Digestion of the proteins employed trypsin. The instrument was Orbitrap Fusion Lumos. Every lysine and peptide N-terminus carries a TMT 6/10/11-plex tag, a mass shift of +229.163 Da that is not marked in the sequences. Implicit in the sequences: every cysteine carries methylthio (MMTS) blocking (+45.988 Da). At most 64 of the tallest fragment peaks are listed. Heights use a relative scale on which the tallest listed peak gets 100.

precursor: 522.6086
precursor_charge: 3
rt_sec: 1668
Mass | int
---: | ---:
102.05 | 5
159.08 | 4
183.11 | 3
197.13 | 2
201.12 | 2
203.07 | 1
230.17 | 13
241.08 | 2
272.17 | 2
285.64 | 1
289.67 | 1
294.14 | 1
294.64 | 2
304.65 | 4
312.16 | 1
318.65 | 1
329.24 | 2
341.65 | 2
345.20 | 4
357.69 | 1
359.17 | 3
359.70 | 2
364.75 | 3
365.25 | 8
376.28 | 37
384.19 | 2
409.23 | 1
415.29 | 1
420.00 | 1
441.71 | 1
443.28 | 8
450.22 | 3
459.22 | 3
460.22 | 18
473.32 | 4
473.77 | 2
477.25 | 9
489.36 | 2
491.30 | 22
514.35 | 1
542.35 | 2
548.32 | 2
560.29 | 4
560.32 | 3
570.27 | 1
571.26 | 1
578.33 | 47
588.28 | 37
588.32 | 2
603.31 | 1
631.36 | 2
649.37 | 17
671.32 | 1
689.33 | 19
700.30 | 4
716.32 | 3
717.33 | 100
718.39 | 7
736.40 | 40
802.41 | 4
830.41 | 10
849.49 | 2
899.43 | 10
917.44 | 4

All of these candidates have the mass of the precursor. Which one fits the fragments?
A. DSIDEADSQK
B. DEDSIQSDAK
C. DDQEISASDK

Answer C: DDQEISASDK. Compare the matched b and y ions: 2 for A, 4 for B and 13 for C.

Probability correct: 99%
Ion assignments: imm E 102.05, internal SA 159.08, internal IS-H2O 183.11, internal IS 201.12, internal SD 203.07, intact tag 230.17, y3(2+) 289.67, b1 345.20, y5-H2O(2+) 359.70, y1 376.28, b2 460.22, y2 491.30, a3 560.29, y3-H2O 560.32, b3-H2O 570.27, b3-NH3 571.26, y3 578.33, b3 588.28, y4-H2O 631.36, y4 649.37, a4 689.33, b4-NH3 700.30, b4 717.33, y5-H2O 718.39, y5 736.40, a5 802.41, b5 830.41, y6 849.49, b6-H2O 899.43, b6 917.44